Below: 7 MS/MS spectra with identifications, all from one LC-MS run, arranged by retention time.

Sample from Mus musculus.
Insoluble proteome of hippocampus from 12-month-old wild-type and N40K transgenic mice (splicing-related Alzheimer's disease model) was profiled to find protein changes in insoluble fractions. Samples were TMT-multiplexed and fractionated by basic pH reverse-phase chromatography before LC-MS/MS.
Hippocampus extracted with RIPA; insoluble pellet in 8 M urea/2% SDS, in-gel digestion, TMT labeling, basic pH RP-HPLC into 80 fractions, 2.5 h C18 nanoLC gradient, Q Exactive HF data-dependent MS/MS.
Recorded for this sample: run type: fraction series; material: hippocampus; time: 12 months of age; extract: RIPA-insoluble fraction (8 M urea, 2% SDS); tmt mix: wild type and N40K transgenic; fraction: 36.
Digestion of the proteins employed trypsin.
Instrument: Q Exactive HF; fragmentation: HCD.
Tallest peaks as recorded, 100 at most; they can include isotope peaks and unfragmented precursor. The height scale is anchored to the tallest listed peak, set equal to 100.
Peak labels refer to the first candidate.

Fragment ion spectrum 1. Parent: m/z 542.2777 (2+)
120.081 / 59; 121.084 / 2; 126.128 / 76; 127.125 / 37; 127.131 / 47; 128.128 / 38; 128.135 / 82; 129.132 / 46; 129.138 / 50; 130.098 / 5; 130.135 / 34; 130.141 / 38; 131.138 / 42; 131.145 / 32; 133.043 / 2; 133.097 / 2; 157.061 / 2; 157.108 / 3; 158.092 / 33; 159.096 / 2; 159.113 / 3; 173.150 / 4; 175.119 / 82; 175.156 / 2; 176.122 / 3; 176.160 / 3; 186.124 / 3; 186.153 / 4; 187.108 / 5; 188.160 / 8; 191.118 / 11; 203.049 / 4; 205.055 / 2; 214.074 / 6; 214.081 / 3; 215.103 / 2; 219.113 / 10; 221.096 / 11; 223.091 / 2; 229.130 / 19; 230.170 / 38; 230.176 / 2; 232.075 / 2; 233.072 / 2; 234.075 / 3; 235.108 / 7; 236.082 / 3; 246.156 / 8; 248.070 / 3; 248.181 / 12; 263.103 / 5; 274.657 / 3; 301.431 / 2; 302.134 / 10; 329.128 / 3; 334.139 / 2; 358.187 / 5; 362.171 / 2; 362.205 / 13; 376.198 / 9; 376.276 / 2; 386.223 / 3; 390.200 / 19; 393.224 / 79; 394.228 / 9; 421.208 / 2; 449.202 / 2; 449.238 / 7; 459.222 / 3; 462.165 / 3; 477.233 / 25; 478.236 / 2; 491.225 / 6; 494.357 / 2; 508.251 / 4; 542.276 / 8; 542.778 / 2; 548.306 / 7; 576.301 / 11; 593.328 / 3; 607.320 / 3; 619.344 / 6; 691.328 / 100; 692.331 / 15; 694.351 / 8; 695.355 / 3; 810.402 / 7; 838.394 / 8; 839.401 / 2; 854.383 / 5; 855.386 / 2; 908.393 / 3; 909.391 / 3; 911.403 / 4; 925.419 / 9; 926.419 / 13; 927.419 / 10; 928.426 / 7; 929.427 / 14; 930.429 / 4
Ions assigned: 120.081 (imm. F) | 121.084 (imm. F 13C) | 126.128 (reporter) | 127.125 (reporter) | 127.131 (reporter) | 128.128 (reporter) | 128.135 (reporter) | 129.132 (reporter) | 129.138 (reporter) | 130.135 (reporter) | 130.141 (reporter) | 131.138 (reporter) | 131.145 (reporter) | 133.043 (imm. C(cam)) | 157.108 (y1-H2O) | 158.092 (y1-NH3) | 159.096 (y1-NH3 13C) | 159.113 (internal SV-CO) | 175.119 (y1) | 176.122 (y1 13C) | 187.108 (internal SV) | 191.118 (internal FA-CO) | 215.103 (internal VD) | 219.113 (internal FA) | 229.130 (y2-NH3) | 230.170 (cleaved tag) | 235.108 (internal DF-CO) | 246.156 (y2) | 263.103 (internal DF) | 302.134 (internal SVD) | 334.139 (internal DFA) | 362.171 (internal VDF) | 362.205 (a1) | 376.198 (y3-NH3) | 390.200 (b1) | 393.224 (y3) | 394.228 (y3 13C) | 449.202 (internal SVDF) | 449.238 (a2) | 459.222 (b2-H2O) | 477.233 (b2) | 478.236 (b2 13C) | 491.225 (y4-NH3) | 508.251 (y4) | 542.276 (prec(2+)) | 542.778 (prec(2+) 13C) | 548.306 (a3) | 576.301 (b3) | 607.320 (y5) | 691.328 (b4) | 692.331 (b4 13C) | 694.351 (y6) | 695.355 (y6 13C) | 810.402 (a5) | 838.394 (b5) | 839.401 (b5 13C)
Proposed sequence: [TMT6plex]-C[Carbamidomethyl]SVDFAR (99%)
Mods: a TMT 6/10/11-plex tag on the N-terminus and carbamidomethylation on C1; Monoisotopic mass: 1082.5382 Da; Share of listed intensity explained: 86%; From protein: Leukotriene A-4 hydrolase (Lta4h, P24527); Residues: 26-32; Measured neutral mass: 1082.541 Da; Order not shown by the fragments: none

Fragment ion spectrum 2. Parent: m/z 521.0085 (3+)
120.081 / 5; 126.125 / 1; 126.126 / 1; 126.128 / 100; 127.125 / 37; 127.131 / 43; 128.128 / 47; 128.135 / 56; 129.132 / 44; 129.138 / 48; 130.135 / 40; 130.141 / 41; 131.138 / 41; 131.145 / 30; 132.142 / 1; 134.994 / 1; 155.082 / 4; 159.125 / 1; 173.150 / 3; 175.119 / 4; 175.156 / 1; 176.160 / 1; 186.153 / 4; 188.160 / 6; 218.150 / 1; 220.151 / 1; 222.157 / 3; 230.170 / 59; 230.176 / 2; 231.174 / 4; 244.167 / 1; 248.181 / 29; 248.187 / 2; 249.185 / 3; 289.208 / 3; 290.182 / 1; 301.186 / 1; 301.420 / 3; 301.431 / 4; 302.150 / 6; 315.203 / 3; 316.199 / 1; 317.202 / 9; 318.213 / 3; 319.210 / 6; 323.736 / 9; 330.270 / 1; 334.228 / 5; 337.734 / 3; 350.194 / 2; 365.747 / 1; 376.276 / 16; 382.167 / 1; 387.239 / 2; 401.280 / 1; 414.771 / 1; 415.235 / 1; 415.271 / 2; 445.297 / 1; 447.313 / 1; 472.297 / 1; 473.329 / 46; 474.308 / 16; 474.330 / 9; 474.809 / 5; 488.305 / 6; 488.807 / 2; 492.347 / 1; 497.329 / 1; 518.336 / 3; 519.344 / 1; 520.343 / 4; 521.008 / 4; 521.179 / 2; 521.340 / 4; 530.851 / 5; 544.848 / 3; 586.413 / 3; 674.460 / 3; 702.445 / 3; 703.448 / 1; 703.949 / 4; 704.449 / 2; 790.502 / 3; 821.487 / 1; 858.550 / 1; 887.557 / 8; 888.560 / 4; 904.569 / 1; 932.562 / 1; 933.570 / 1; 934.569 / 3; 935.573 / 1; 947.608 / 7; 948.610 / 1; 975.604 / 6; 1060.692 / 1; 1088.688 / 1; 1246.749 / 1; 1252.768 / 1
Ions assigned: 120.081 (imm. F) | 126.125 (reporter) | 126.126 (reporter) | 126.128 (reporter) | 127.125 (reporter) | 127.131 (reporter) | 128.128 (reporter) | 128.135 (reporter) | 129.132 (reporter) | 129.138 (reporter) | 130.135 (reporter) | 130.141 (reporter) | 131.138 (reporter) | 131.145 (reporter) | 132.142 (reporter 13C) | 230.170 (cleaved tag) | 231.174 (cleaved tag 13C) | 289.208 (a1) | 302.150 (internal PGF) | 317.202 (b1) | 337.734 (b2(2+)) | 376.276 (y1) | 387.239 (y5-NH3(2+)) | 414.771 (b4(2+)) | 415.235 (internal PGFL) | 473.329 (y2) | 474.330 (y2 13C) | 488.305 (b5(2+)) | 488.807 (b5(2+) 13C) | 521.008 (prec(3+)) | 521.340 (prec(3+) 13C) | 544.848 (b6(2+)) | 586.413 (y3) | 674.460 (b2) | 790.502 (y5) | 887.557 (y6) | 888.560 (y6 13C) | 947.608 (a5) | 948.610 (a5 13C) | 975.604 (b5) | 1060.692 (a6) | 1088.688 (b6)
Proposed sequence: [TMT6plex]-SK[TMT6plex]PGFLPK[TMT6plex] (99%)
Mods: a TMT 6/10/11-plex tag on the N-terminus, a TMT 6/10/11-plex tag on K2 and a TMT 6/10/11-plex tag on K8; Monoisotopic mass: 1560.0008 Da; Share of listed intensity explained: 81%; From protein: Protein PRRC2C (Prrc2c, Q3TLH4); Residues: 1302-1309; Measured neutral mass: 1560.004 Da; Order not shown by the fragments: none

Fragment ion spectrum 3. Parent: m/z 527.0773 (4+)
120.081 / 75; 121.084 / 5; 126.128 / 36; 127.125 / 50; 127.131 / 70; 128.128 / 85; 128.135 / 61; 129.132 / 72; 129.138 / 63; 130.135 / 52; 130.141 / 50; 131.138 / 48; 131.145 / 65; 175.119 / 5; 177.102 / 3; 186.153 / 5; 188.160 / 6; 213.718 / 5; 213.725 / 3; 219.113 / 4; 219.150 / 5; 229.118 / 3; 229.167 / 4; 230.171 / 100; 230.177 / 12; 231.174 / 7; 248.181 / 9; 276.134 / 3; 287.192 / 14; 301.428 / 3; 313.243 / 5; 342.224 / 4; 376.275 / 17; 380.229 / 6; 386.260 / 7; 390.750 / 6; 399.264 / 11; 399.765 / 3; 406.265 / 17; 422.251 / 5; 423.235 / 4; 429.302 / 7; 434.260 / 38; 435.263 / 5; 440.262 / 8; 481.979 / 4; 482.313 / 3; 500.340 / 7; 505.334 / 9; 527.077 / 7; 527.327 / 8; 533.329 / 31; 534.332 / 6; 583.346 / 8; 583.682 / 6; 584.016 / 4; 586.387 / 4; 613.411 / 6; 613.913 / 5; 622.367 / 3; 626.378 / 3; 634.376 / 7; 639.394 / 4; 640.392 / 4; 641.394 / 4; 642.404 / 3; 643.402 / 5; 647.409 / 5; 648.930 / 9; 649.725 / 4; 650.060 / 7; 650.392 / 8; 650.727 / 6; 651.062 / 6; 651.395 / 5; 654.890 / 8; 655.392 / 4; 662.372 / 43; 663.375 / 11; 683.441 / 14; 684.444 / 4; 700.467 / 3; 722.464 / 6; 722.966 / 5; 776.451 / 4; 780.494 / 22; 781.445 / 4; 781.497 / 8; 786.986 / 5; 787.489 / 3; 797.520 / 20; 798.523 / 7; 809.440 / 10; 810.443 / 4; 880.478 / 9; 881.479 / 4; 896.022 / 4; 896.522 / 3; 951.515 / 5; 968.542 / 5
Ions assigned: 120.081 (imm. F) | 121.084 (imm. F 13C) | 126.128 (reporter) | 127.125 (reporter) | 127.131 (reporter) | 128.128 (reporter) | 128.135 (reporter) | 129.132 (reporter) | 129.138 (reporter) | 130.135 (reporter) | 130.141 (reporter) | 131.138 (reporter) | 131.145 (reporter) | 219.113 (internal FA) | 229.118 (internal VE) | 230.171 (cleaved tag) | 231.174 (cleaved tag 13C) | 287.192 (b1) | 342.224 (y4-NH3(2+)) | 376.275 (y1) | 390.750 (y5-NH3(2+)) | 399.264 (y5(2+)) | 399.765 (y5(2+) 13C) | 406.265 (a2) | 422.251 (internal PPAR) | 429.302 (internal AK[TMT6plex]) | 434.260 (b2) | 435.263 (b2 13C) | 481.979 (y9(3+)) | 482.313 (y9(3+) 13C) | 500.340 (internal AAK[TMT6plex]) | 505.334 (a3) | 527.077 (prec(4+)) | 527.327 (prec(4+) 13C) | 533.329 (b3) | 534.332 (b3 13C) | 586.387 (y3-NH3) | 613.411 (y7(2+)) | 613.913 (y7(2+) 13C) | 634.376 (a4) | 647.409 (internal FAAK[TMT6plex]) | 648.930 (y8(2+)) | 654.890 (b8(2+)) | 655.392 (b8(2+) 13C) | 662.372 (b4) | 663.375 (b4 13C) | 683.441 (y4-NH3) | 684.444 (y4-NH3 13C) | 700.467 (y4) | 722.464 (y9(2+)) | 722.966 (y9(2+) 13C) | 780.494 (y5-NH3) | 781.445 (a5) | 781.497 (y5-NH3 13C) | 786.986 (y10(2+)) | 787.489 (y10(2+) 13C) | 797.520 (y5) | 798.523 (y5 13C) | 809.440 (b5) | 810.443 (b5 13C) | 880.478 (b6) | 881.479 (b6 13C) | 951.515 (b7)
Proposed sequence: [TMT6plex]-GFVEFAAK[TMT6plex]PPARK[TMT6plex] (99%)
Mods: a TMT 6/10/11-plex tag on the N-terminus, a TMT 6/10/11-plex tag on K8 and a TMT 6/10/11-plex tag on K13; Monoisotopic mass: 2104.2766 Da; Share of listed intensity explained: 87%; From protein: Paraspeckle component 1 (Pspc1, Q8R326); Residues: 198-210; Measured neutral mass: 2104.280 Da; Order not shown by the fragments: P10-R12

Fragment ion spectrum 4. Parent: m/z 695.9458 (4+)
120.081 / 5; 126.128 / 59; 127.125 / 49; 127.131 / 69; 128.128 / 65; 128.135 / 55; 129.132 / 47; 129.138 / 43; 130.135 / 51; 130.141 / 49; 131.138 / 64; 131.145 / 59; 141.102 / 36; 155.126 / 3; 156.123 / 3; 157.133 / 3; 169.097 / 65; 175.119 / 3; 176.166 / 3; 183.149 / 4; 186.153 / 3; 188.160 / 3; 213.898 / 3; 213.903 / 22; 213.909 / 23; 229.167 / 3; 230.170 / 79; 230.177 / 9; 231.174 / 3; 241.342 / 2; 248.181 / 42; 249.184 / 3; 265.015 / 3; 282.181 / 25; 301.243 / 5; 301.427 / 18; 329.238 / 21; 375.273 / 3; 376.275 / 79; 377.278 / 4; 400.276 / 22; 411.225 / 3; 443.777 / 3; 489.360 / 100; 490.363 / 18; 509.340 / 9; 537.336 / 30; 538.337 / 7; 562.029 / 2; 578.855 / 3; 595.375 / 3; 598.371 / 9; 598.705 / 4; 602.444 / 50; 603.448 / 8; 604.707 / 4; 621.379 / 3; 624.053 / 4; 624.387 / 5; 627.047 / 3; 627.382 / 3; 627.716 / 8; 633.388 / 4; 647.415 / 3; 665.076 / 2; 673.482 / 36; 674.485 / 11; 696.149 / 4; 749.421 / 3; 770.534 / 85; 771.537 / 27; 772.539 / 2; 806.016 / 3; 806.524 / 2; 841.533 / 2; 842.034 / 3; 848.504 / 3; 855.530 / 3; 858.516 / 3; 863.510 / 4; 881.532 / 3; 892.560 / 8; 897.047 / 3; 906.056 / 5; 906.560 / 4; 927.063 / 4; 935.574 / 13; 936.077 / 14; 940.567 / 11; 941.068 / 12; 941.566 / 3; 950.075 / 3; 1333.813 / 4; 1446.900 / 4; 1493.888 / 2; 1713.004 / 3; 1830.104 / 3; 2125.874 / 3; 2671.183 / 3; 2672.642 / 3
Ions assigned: 126.128 (reporter) | 127.125 (reporter) | 127.131 (reporter) | 128.128 (reporter) | 128.135 (reporter) | 129.132 (reporter) | 129.138 (reporter) | 130.135 (reporter) | 130.141 (reporter) | 131.138 (reporter) | 131.145 (reporter) | 141.102 (internal PA-CO) | 169.097 (internal PA) | 230.170 (cleaved tag) | 231.174 (cleaved tag 13C) | 282.181 (internal IPA) | 301.243 (a1) | 329.238 (b1) | 376.275 (y1) | 377.278 (y1 13C) | 400.276 (b2) | 443.777 (b6-NH3(2+)) | 489.360 (y2) | 490.363 (y2 13C) | 509.340 (a3) | 537.336 (b3) | 538.337 (b3 13C) | 602.444 (y3) | 603.448 (y3 13C) | 633.388 (b14(3+)) | 673.482 (y4) | 674.485 (y4 13C) | 770.534 (y5) | 771.537 (y5 13C) | 772.539 (y5 13C2) | 855.530 (b12(2+)) | 897.047 (b13-H2O(2+)) | 906.056 (b13(2+)) | 906.560 (b13(2+) 13C) | 940.567 (b14-H2O(2+)) | 941.068 (b14-H2O(2+) 13C) | 941.566 (b14-H2O(2+) 13C2)
Proposed sequence: [TMT6plex]-VAHPIRPK[TMT6plex]PPSATSIPAILK[TMT6plex] (99%)
Mods: a TMT 6/10/11-plex tag on the N-terminus, a TMT 6/10/11-plex tag on K8 and a TMT 6/10/11-plex tag on K20; Monoisotopic mass: 2779.7409 Da; Share of listed intensity explained: 82%; From protein: Pre-mRNA-processing factor 19 (Prpf19, Q99KP6); Residues: 57-76; Measured neutral mass: 2779.754 Da; Order not shown by the fragments: P4-A12

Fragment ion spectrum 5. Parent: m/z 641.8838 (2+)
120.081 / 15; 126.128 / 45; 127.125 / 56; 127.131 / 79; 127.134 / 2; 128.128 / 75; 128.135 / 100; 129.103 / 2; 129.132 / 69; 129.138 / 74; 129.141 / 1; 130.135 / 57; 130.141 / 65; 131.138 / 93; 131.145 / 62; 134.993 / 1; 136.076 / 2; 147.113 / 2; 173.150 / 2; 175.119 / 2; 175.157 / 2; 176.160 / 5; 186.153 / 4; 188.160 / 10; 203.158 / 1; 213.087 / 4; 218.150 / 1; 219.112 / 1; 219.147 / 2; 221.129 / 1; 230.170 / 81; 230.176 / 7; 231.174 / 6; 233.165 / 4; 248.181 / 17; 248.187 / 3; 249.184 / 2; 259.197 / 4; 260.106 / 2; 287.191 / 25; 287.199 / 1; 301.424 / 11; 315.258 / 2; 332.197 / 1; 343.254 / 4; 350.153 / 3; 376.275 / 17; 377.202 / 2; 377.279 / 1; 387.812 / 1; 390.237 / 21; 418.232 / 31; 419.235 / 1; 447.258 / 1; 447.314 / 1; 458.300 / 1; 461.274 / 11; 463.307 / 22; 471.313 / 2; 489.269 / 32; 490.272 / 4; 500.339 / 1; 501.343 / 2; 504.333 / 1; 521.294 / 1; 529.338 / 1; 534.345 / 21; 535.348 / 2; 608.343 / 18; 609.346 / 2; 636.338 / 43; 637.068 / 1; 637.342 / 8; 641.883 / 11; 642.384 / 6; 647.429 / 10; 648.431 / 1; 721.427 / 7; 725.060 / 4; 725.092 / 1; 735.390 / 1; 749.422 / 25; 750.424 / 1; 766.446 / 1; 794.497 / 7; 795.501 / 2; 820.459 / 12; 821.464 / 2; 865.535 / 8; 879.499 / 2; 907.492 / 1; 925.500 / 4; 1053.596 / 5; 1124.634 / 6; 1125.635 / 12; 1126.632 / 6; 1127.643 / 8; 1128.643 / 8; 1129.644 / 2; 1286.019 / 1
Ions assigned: 120.081 (imm. F) | 126.128 (reporter) | 127.125 (reporter) | 127.131 (reporter) | 127.134 (reporter) | 128.128 (reporter) | 128.135 (reporter) | 129.132 (reporter) | 129.138 (reporter) | 129.141 (reporter) | 130.135 (reporter) | 130.141 (reporter) | 131.138 (reporter) | 131.145 (reporter) | 219.112 (internal AF) | 230.170 (cleaved tag) | 231.174 (cleaved tag 13C) | 259.197 (a1) | 287.191 (b1) | 332.197 (internal AFL) | 350.153 (internal MAF) | 376.275 (y1) | 377.279 (y1 13C) | 390.237 (a2) | 418.232 (b2) | 419.235 (b2 13C) | 461.274 (a3) | 463.307 (y2) | 489.269 (b3) | 490.272 (b3 13C) | 534.345 (y3) | 535.348 (y3 13C) | 608.343 (a4) | 609.346 (a4 13C) | 636.338 (b4) | 637.342 (b4 13C) | 641.883 (prec(2+)) | 642.384 (prec(2+) 13C) | 647.429 (y4) | 648.431 (y4 13C) | 721.427 (a5) | 749.422 (b5) | 750.424 (b5 13C) | 794.497 (y5) | 795.501 (y5 13C) | 820.459 (b6) | 821.464 (b6 13C) | 865.535 (y6) | 879.499 (a7) | 907.492 (b7)
Proposed sequence: [TMT6plex]-GMAFLASK[TMT6plex] (99%)
Mods: a TMT 6/10/11-plex tag on the N-terminus and a TMT 6/10/11-plex tag on K8; Monoisotopic mass: 1281.7521 Da; Share of listed intensity explained: 88%; Measured neutral mass: 1281.753 Da; Order not shown by the fragments: none

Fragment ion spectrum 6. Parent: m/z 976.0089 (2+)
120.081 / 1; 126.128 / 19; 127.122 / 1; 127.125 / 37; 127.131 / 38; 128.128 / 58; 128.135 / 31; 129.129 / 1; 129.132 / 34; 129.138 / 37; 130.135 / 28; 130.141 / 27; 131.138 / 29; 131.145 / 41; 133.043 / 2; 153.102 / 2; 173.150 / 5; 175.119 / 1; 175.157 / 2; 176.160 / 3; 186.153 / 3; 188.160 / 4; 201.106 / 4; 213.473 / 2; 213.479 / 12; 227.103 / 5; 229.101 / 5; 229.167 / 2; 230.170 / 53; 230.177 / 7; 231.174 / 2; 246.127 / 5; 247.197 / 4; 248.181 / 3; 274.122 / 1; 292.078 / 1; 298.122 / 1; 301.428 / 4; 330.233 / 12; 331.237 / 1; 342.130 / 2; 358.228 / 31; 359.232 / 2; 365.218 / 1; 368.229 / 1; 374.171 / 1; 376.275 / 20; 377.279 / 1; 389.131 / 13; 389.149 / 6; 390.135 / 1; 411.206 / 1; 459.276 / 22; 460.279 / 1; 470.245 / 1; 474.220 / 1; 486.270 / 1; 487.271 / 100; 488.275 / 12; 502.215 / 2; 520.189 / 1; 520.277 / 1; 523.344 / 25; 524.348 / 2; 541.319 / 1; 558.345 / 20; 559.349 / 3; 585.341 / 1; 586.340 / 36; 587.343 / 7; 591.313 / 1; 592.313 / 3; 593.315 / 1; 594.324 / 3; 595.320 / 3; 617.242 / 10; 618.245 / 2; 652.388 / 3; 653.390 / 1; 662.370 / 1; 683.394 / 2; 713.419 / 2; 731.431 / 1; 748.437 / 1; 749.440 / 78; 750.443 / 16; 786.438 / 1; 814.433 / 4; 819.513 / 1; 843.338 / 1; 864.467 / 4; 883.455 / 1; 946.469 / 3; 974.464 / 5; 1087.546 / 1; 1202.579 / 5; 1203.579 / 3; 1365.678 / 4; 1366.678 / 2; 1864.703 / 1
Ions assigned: 120.081 (imm. F) | 126.128 (reporter) | 127.122 (reporter) | 127.125 (reporter) | 127.131 (reporter) | 128.128 (reporter) | 128.135 (reporter) | 129.129 (reporter) | 129.132 (reporter) | 129.138 (reporter) | 130.135 (reporter) | 130.141 (reporter) | 131.138 (reporter) | 131.145 (reporter) | 133.043 (imm. C(cam)) | 201.106 (internal PM-CO) | 227.103 (internal PE) | 229.101 (internal PM) | 230.170 (cleaved tag) | 231.174 (cleaved tag 13C) | 246.127 (internal C[Carbamidomethyl]I-CO) | 274.122 (internal C[Carbamidomethyl]I) | 292.078 (internal MC[Carbamidomethyl]) | 330.233 (a1) | 331.237 (a1 13C) | 342.130 (internal DPE) | 358.228 (b1) | 359.232 (b1 13C) | 374.171 (internal PEF) | 376.275 (y1) | 377.279 (y1 13C) | 389.131 (internal PMC[Carbamidomethyl]) | 389.149 (internal C[Carbamidomethyl]ID) | 390.135 (internal PMC[Carbamidomethyl] 13C) | 459.276 (a2) | 460.279 (a2 13C) | 470.245 (b2-NH3) | 487.271 (b2) | 488.275 (b2 13C) | 502.215 (internal PMC[Carbamidomethyl]I) | 520.189 (internal MC[Carbamidomethyl]ID) | 523.344 (y2) | 524.348 (y2 13C) | 558.345 (a3) | 559.349 (a3 13C) | 586.340 (b3) | 587.343 (b3 13C) | 617.242 (internal PMC[Carbamidomethyl]ID) | 618.245 (internal PMC[Carbamidomethyl]ID 13C) | 652.388 (y3) | 653.390 (y3 13C) | 683.394 (b4) | 731.431 (y4-H2O) | 749.440 (y4) | 750.443 (y4 13C) | 786.438 (a5) | 814.433 (b5) | 864.467 (y5) | 1087.546 (b7) | 1202.579 (b8) | 1203.579 (b8 13C) | 1365.678 (y9) | 1366.678 (y9 13C)
Proposed sequence: [TMT6plex]-QEVPMC[Carbamidomethyl]IDPEFK[TMT6plex] (99%)
Mods: a TMT 6/10/11-plex tag on the N-terminus, carbamidomethylation on C6 and a TMT 6/10/11-plex tag on K12; Monoisotopic mass: 1949.9997 Da; Share of listed intensity explained: 91%; From protein: Constitutive coactivator of peroxisome proliferator-activated receptor gamma (Fam120b, Q6RI63); Residues: 337-348; Measured neutral mass: 1950.003 Da; Order not shown by the fragments: C6-I7

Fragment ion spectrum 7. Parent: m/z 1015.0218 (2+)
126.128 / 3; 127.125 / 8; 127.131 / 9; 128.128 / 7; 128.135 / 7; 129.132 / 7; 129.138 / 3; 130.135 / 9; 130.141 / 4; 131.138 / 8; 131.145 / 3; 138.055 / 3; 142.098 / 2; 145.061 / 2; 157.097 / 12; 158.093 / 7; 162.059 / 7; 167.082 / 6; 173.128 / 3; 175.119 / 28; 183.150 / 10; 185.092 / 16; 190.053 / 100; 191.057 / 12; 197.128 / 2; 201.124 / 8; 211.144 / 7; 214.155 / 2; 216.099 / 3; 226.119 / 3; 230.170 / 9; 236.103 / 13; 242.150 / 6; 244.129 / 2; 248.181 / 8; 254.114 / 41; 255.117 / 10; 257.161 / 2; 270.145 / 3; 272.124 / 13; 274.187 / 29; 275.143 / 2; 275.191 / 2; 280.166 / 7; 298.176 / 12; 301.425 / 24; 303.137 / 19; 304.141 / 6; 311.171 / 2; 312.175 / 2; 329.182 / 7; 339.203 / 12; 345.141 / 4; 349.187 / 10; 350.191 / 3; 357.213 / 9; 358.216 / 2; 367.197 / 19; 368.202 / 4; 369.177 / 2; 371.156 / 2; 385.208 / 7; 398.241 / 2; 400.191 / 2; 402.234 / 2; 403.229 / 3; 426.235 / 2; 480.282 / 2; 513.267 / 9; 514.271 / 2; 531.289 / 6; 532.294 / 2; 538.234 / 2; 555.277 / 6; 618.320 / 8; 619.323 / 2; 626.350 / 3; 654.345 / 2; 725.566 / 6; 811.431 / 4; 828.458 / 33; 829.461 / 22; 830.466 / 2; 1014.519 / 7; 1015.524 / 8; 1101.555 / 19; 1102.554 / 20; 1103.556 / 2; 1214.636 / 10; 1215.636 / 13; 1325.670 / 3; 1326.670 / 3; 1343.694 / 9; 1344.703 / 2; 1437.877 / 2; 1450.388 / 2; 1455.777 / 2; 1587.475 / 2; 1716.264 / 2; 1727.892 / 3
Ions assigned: 126.128 (reporter) | 127.125 (reporter) | 127.131 (reporter) | 128.128 (reporter) | 128.135 (reporter) | 129.132 (reporter) | 129.138 (reporter) | 130.135 (reporter) | 130.141 (reporter) | 131.138 (reporter) | 131.145 (reporter) | 145.061 (internal SG) | 157.097 (internal PS-CO) | 158.093 (y1-NH3) | 162.059 (a1) | 167.082 (internal PS-H2O) | 173.128 (internal SI-CO) | 175.119 (y1) | 183.150 (internal LP-CO) | 185.092 (internal PS) | 190.053 (b1) | 191.057 (b1 13C) | 201.124 (internal SI) | 211.144 (internal LP) | 214.155 (internal IQ-CO) | 216.099 (internal SGA) | 242.150 (internal IQ) | 254.114 (internal PSS-H2O) | 255.117 (internal PSS-H2O 13C) | 257.161 (y2-NH3) | 272.124 (internal PSS) | 274.187 (y2) | 275.143 (a2) | 275.191 (y2 13C) | 280.166 (internal LPS-H2O) | 298.176 (internal LPS) | 303.137 (b2) | 304.141 (b2 13C) | 311.171 (internal SIQ-H2O) | 329.182 (internal SIQ) | 345.141 (internal SGAE) | 371.156 (internal SGEP) | 385.208 (internal LPSS) | 400.191 (b3) | 403.229 (y3) | 426.235 (internal PLSGA) | 513.267 (internal PSSIQ) | 514.271 (internal PSSIQ 13C) | 531.289 (y5) | 532.294 (y5 13C) | 555.277 (internal PLSGAE) | 618.320 (y6) | 619.323 (y6 13C) | 626.350 (internal PSSIQI) | 811.431 (y8-NH3) | 828.458 (y8) | 829.461 (y8 13C) | 830.466 (y8 13C2) | 1101.555 (y11) | 1102.554 (y11 13C) | 1103.556 (y11 13C2) | 1214.636 (y12) | 1215.636 (y12 13C) | 1325.670 (y13-NH3) | 1326.670 (y13-NH3 13C) | 1455.777 (y14)
Proposed sequence: [Acetyl]-M[Oxidation]LPSSIQISGEPLSGAEVR (99%)
Mods: acetylation on the N-terminus and oxidation on M1; Monoisotopic mass: 2028.0198 Da; Share of listed intensity explained: 78%; From protein: Leucine-rich repeat-containing protein 73 (Lrrc73, B2RWC4); Residues: 1-19; Measured neutral mass: 2028.029 Da; Order not shown by the fragments: I6-Q7, S9-E11, P12-L13, G15-A16